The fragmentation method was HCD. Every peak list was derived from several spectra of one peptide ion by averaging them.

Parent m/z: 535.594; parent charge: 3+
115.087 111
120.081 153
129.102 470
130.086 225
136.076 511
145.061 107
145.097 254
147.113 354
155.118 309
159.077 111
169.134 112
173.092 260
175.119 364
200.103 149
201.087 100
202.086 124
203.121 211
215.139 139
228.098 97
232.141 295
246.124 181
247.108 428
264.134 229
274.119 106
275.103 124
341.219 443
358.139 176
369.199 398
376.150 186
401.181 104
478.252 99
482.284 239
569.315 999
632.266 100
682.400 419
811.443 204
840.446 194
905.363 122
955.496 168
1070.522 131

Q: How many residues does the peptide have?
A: 15 residues.

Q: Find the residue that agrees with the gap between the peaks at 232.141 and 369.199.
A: The residue mass of histidine (H) is 137.059, which matches the gap of 137.058.

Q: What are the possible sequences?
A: QYTAADGSEISLHGR, 99%

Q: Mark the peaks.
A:
* 175.119 = y1
* 232.141 = y2
* 369.199 = y3
* 482.284 = y4
* 569.315 = y5
* 682.400 = y6
* 811.443 = y7
* 955.496 = y9
* 478.252 = y9(2+)
* 1070.522 = y10
* 274.119 = b2-H2O
* 275.103 = b2-NH3
* 376.150 = b3-NH3
* 632.266 = b6-H2O
* 905.363 = b9-H2O
* 264.134 = a2
* 145.061 = internal GS
* 145.097 = internal TA-CO
* 173.092 = internal TA
* 136.076 = Y immonium

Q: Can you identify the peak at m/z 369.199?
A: What appears at m/z 369.199 is y3, namely the last 3 residues (HGR), charge 1+.

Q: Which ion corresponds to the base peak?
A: m/z 569.315 is assigned as y5, that is, the last 5 residues (SLHGR), charge 1+.